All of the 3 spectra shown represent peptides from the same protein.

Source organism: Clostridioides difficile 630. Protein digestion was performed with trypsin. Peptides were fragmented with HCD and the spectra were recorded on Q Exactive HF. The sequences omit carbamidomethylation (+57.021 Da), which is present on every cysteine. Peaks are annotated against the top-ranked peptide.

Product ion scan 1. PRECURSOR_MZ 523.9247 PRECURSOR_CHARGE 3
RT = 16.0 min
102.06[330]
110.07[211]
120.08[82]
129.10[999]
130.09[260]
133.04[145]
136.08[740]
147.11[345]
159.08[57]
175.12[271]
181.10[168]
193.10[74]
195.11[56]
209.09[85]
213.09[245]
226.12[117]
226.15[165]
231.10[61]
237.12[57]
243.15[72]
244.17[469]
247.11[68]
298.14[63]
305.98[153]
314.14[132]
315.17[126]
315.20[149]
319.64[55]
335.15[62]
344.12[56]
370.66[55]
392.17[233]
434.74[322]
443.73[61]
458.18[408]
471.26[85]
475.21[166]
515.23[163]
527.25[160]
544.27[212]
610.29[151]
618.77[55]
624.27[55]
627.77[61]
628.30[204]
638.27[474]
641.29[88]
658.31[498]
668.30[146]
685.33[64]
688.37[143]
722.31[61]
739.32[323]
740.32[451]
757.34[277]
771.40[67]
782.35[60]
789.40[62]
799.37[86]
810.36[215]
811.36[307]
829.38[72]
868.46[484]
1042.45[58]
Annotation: y1-18 at 129.10, y1-17 at 130.09, y1 at 147.11, b2-17 at 226.12, y2-18 at 226.15, b2 at 243.15, y2 at 244.17, y3 at 315.20, int NND at 344.12, y5-17 at 527.25, y5 at 544.27, b11^2 at 628.30, y6-17 at 641.29, y6 at 658.31, b6-17 at 668.30, b6 at 685.33, y7 at 771.40, b7-17 at 782.35, b7 at 799.37
Possible peptides: {"NKAQQDNINNDAPK": 0.99}

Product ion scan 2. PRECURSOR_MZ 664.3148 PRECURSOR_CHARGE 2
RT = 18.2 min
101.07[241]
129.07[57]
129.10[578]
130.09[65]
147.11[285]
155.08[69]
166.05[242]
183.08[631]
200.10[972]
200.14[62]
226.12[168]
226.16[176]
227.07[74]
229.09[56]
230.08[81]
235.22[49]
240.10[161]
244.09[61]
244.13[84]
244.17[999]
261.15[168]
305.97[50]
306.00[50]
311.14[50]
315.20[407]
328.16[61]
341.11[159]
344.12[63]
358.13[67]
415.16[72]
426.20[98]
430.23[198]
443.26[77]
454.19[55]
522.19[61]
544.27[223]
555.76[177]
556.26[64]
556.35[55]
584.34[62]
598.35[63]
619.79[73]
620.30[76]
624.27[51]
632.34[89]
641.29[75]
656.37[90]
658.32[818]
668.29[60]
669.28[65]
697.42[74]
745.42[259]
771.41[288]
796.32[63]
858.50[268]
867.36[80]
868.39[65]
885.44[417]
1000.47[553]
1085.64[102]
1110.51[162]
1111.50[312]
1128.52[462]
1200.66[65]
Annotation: imm(Q) at 101.07, y1-18 at 129.10, y1-17 at 130.09, y1 at 147.11, b2-17 at 183.08, b2 at 200.10, y2-18 at 226.16, int NN at 229.09, int DN at 230.08, int QD at 244.09, y2 at 244.17, b3-17 at 311.14, y3 at 315.20, b3 at 328.16, int NND at 344.12, int QDN at 358.13, int NNDA at 415.16, y4 at 430.23, y5 at 544.27, y10-18^2 at 555.76, y10-17^2 at 556.26, y11-18^2 at 619.79, y11-18^2 iso1 at 620.30, y6-17 at 641.29, y6 at 658.32, y7 at 771.41, y8 at 885.44, y9 at 1000.47, y10-18 at 1110.51, y10-17 at 1111.50, y10 at 1128.52
Possible peptides: {"AQQDNINNDAPK": 0.99}
Probable co-eluting peptide: KDNIILNKENK, 2+, precursor 664.88. Ions: y2 at 261.15, b5 at 584.34, b6 at 697.42, y6 at 745.42, y9 at 1085.64, y10 at 1200.66

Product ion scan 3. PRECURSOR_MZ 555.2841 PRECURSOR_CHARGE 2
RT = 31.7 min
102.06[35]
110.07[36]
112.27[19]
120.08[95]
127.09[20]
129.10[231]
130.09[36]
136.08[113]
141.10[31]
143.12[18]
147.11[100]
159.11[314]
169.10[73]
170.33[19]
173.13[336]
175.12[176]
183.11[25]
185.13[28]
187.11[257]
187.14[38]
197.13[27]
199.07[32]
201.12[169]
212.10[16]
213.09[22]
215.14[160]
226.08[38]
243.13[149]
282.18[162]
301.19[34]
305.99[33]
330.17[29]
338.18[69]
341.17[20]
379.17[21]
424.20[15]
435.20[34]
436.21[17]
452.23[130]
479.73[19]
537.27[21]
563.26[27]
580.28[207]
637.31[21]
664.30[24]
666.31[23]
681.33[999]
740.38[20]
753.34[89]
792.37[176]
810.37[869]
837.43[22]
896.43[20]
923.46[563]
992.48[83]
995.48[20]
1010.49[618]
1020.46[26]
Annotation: imm(E) at 102.06, imm(Y) at 136.08, a2 at 159.11, b2-18 at 169.10, int SL-28 at 173.13, y1 at 175.12, int SL-18 at 183.11, b2 at 187.11, int SL at 201.12, int LE-28 at 215.14, int LE at 243.13, b3-18 at 282.18, int SLE at 330.17, y2 at 338.18, y5^2 at 341.17, y3-17 at 435.20, y3 at 452.23, y4-17 at 563.26, y4 at 580.28, y5-17 at 664.30, y5 at 681.33, y6-18 at 792.37, y6 at 810.37, y7 at 923.46, y8-18 at 992.48, y8 at 1010.49
Possible peptides: {"VSLETQNYR": 0.99}

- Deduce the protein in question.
  Stage 0 sporulation protein A homolog (CD630_05210, Q188W8).

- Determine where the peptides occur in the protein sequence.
  VSLETQNYR (22-30), NKAQQDNINNDAPK (122-135), AQQDNINNDAPK (124-135).

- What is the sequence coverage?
  Coverage = 23/234 residues = 10%.